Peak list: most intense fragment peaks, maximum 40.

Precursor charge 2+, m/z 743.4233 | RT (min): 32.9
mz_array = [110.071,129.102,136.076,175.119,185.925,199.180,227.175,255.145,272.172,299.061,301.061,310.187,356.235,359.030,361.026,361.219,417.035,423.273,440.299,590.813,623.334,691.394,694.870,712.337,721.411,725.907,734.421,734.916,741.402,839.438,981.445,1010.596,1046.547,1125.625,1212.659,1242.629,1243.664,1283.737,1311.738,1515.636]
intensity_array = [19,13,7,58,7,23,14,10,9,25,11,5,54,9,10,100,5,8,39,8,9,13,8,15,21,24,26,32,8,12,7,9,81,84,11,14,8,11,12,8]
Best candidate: LLGRPTTSLADSVR
Confidence: probable
PTMs: none
Molecular formula: C63H112N20O21
Calculated mass: 1484.8311 Da
Precursor error: +0.6 ppm
Share of listed intensity explained: 60%
Backbone bonds with an ion: 6 of 13
Protein: Oxidoreductase (FRAAL6795, Q0RAX2)
Ions assigned: y1 at 175.12, a2 at 199.18, b2 at 227.18, y3 at 361.22, b4-NH3 at 423.27, b4 at 440.30, prec-H2O 2+ at 734.42, prec-NH3 2+ at 734.92, b10 at 1010.60, y10 at 1046.55, b11 at 1125.63, b12 at 1212.66, a13 at 1283.74, b13 at 1311.74

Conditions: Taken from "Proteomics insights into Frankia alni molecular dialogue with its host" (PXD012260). The analysed material came from Frankia alni ACN14a. The sample: strain: ACN14a. The sample was digested using trypsin. Run on Q Exactive.